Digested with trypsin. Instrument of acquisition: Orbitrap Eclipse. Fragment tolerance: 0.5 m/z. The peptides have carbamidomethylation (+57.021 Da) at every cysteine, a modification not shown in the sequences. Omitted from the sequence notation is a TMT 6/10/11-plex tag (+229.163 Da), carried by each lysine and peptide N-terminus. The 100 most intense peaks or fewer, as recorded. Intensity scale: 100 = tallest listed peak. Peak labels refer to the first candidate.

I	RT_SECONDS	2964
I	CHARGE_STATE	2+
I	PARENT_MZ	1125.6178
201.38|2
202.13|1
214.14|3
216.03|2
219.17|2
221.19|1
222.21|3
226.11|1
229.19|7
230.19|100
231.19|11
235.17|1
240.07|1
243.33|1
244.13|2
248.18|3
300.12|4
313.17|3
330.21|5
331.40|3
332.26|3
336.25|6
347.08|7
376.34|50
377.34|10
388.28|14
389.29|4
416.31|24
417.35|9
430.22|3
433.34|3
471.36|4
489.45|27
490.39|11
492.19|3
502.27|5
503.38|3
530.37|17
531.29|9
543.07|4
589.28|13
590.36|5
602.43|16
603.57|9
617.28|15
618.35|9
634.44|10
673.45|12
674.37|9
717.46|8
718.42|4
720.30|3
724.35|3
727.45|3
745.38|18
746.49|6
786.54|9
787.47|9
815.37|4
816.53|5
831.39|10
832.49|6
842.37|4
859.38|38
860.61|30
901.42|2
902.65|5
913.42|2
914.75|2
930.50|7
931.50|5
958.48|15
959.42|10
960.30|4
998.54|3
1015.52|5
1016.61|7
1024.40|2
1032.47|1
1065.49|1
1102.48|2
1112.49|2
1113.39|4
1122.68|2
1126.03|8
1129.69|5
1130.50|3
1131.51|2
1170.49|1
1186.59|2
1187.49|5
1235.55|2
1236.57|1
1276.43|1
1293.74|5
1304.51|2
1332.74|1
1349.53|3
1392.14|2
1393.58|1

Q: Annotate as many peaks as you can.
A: 376.34 -> y1+, 859.38 -> b5+, 489.45 -> y2+, 416.31 -> b1+, 745.38 -> b4+, 530.37 -> b2+, 602.43 -> y3+, 958.48 -> b6+, 617.28 -> b3+, 388.28 -> a1+, 589.28 -> a3+, 673.45 -> y4+, 490.39 -> y2+ isotope, 377.34 -> y1+ isotope, 959.42 -> b6+ isotope, 831.39 -> a5+, 417.35 -> b1+ isotope, 786.54 -> y5+, 717.46 -> a4+, 930.50 -> a6+, 746.49 -> b4+ isotope, 502.27 -> a2+, 1129.69 -> b8+, 1015.52 -> b7+, 471.36 -> y2-H2O+, 842.37 -> b5-NH3+, 1130.50 -> b8+ isotope, 998.54 -> b7-NH3+, 1349.53 -> b10+, 727.45 -> b4-H2O+, 1186.59 -> b9+

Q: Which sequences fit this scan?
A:
  WNSQNVGNGYDIALIK 99%